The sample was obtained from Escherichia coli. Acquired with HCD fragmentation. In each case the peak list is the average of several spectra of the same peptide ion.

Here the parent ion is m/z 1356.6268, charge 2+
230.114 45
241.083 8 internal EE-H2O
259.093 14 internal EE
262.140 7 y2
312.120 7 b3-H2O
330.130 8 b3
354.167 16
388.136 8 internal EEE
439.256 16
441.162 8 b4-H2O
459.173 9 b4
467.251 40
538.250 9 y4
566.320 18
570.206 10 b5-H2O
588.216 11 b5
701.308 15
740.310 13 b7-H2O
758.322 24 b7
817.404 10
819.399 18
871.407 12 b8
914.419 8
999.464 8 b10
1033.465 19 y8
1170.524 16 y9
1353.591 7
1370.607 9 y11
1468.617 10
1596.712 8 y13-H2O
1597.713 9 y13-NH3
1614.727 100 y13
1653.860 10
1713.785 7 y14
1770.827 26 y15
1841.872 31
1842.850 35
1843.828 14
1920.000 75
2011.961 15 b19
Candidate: EAEEELGIAGVPFAEHGQFYFEDK (firm)
PTMs: none | Elemental formula: C124H174N28O41 | Monoisotopic mass: 2711.2391 Da | Matched intensity: 50% | Bonds covered: 14 of 23 | From protein: Uncharacterized Nudix hydrolase YfcD (yfcD, P65556) | Position in protein: 88-111 | Species: Escherichia coli | Order taken from the database: E1-E3, L6-G7, P12-F13, A14-E15, G17-F19, F21-E22, D23-K24